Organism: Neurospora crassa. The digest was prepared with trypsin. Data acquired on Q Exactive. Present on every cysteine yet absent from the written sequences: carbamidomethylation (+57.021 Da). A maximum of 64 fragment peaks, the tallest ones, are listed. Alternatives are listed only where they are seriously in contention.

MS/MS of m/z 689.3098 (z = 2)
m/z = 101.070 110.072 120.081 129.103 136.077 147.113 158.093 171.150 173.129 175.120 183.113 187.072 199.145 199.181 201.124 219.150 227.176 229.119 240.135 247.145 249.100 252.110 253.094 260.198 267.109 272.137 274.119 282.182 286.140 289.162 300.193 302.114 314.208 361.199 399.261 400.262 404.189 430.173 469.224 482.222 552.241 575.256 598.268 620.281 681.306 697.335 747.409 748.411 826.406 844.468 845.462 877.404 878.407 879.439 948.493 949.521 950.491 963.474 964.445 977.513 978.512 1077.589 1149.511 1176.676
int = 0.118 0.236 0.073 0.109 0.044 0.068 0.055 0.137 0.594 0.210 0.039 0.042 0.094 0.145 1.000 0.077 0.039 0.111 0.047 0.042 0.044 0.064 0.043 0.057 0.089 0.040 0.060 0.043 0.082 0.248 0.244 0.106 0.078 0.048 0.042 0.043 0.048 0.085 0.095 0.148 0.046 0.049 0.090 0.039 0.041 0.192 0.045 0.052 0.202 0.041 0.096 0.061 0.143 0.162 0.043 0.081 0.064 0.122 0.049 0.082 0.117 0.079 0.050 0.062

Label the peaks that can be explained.
immonium H 110.07
immonium Y 136.08
y1-NH3 158.09
y1 175.12
a2 201.12
b2 229.12
b3 286.14
y3 469.22
y7++ 482.22
b5 552.24
y9++ 575.26
y4 598.27
y5 697.34
y9 1149.51

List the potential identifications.
DLGEHEVEYMR
Probability correct: 0.99

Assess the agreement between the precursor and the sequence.
Referenced to the computed m/z of 689.3088, the error is +1.4 ppm.